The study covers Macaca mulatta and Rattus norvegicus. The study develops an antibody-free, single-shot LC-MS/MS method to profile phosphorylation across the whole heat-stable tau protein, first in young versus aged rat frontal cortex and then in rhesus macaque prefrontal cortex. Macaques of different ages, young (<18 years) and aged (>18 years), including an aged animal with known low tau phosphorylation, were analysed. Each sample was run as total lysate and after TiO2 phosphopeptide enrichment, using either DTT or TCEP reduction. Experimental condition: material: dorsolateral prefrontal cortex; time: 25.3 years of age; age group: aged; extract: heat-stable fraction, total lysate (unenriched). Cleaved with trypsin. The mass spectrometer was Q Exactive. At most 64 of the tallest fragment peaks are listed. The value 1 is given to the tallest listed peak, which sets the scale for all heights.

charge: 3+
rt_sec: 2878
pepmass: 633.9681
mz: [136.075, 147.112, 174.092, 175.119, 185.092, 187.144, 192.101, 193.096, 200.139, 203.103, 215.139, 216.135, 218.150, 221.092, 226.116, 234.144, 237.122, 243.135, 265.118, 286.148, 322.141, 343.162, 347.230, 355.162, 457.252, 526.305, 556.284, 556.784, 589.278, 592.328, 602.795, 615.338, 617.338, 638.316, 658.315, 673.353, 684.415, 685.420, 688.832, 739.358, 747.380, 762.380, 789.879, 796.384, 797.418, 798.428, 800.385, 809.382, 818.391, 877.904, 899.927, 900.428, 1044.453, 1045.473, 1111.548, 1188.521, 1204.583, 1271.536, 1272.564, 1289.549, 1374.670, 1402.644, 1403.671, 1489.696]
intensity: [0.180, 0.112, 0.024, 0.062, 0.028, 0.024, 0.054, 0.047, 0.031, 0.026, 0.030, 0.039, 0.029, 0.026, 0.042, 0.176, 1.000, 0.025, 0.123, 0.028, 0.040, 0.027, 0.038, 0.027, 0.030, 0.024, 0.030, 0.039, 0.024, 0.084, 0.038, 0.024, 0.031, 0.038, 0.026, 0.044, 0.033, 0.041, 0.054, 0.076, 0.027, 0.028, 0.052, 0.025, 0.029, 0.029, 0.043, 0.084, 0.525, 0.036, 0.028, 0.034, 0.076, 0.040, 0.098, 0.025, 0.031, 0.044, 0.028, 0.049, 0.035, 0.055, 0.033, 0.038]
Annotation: 147.112 y1, 234.144 y2, 347.230 y3, 592.328 y6, 1204.583 y11, 602.795 y11^2, 638.316 y12^2, 688.832 y13^2, 739.358 y14^2, 789.879 y15^2, 818.391 y16^2, 899.927 y17^2, 265.118 b2, 322.141 b3, 216.135 y2-18, 809.382 y16-18^2, 237.122 a2, 185.092 int(TT-18), 187.144 int(TL-28), 193.096 int(YG-28), 203.103 int(TT), 215.139 int(TL), 221.092 int(YG), 136.075 imm(Y), 900.428 y17^2+i
Top hit: TYGTTTAPRDEDGSTLSK - 0.99
Modified residues: none
Elemental formula: C78H126N22O33
Precursor mass error: -1.7 ppm
Intensity explained: 67%
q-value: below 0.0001
Measured neutral mass: 1898.882 Da
Stretches of unproven order: P8-D12, G13-T15